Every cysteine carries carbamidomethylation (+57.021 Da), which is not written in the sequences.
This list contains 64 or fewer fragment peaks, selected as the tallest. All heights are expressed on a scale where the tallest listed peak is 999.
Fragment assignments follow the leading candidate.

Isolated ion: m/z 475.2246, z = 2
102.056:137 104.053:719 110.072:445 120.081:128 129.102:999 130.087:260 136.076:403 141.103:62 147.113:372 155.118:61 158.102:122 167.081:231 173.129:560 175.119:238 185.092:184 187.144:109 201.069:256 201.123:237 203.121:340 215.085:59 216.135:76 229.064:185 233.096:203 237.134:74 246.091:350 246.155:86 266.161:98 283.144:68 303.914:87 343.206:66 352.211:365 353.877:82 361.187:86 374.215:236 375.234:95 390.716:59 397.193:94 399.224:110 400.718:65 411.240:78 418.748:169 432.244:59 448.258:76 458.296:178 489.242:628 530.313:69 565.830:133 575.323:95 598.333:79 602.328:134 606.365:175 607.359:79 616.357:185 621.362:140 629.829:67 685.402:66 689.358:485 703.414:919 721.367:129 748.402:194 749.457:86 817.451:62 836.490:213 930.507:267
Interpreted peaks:
175.119,y1
246.155,y2
374.215,y3
489.242,y4
602.328,y5
689.358,y6
102.056,a1
233.096,a2
104.053,immonium M
Interpretation: EMSIDQAR
Assignment confidence: 99%
PTMs: none | Chemical formula: C37H64N12O15S | Theoretical neutral mass: 948.4335 Da | Precursor error: +1.2 ppm | Intensity explained: 22% | Protein's organism: Mus musculus | Residues whose order the peaks leave open: E1-M2

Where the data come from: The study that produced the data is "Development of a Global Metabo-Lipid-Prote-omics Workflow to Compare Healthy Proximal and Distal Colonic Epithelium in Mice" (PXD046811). The material is from Mus musculus. Sample details: genotype: wild type; health: healthy. The digest was prepared with trypsin. Acquisition details: instrument Q Exactive HF-X, fragmentation HCD.